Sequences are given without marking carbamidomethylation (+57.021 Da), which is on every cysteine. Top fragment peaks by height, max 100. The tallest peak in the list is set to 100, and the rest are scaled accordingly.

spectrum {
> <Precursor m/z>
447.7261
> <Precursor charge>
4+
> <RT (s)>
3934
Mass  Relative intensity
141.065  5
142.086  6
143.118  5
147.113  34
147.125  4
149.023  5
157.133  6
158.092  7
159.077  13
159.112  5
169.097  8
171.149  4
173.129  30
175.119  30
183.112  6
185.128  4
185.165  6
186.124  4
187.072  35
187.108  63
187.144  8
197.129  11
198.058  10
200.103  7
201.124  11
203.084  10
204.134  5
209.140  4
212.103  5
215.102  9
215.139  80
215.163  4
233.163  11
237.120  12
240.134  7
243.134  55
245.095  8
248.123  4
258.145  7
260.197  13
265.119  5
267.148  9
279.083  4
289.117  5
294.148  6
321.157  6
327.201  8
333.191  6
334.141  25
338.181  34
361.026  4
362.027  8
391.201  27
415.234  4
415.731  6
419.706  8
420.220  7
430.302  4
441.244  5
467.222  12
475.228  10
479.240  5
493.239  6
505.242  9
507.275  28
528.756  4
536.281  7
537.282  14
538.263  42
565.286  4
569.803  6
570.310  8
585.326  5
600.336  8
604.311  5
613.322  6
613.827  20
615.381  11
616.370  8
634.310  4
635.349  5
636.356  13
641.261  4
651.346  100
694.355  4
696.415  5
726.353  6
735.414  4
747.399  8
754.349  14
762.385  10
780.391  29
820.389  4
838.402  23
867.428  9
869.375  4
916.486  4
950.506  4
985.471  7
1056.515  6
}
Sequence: KGEHLSDAFAQVNPM[Oxidation]K (probable)
Elemental formula: C77H122N22O25S
Calculated monoisotopic mass: 1786.8672 Da
Backbone bonds with an ion: 9 of 15
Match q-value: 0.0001
Species: Rattus norvegicus
Precursor neutral mass: 1786.875 Da
Order not shown by the fragments: K1-G2, E3-A8
What each peak is: 147.113 (y1), 169.097 (b2-17), 186.124 (b2), 294.148 (y2), 327.201 (y3-64), 391.201 (y3), 419.706 (b8(2+)), 441.244 (y4-64), 467.222 (y8-17(2+)), 493.239 (b9(2+)), 505.242 (y4), 528.756 (b10(2+)), 604.311 (y5), 820.389 (b8-18), 838.402 (b8), 985.471 (b9), 1056.515 (b10)

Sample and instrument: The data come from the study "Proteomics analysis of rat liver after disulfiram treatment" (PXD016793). The sample is from Rattus norvegicus. Sample details: strain: Sprague-Dawley; material: liver; treatment: disulfiram; dose: 100 mg/kg body weight; medium: standard diet; time: 12 weeks. Digestion was done with trypsin. Setup: Q Exactive, HCD.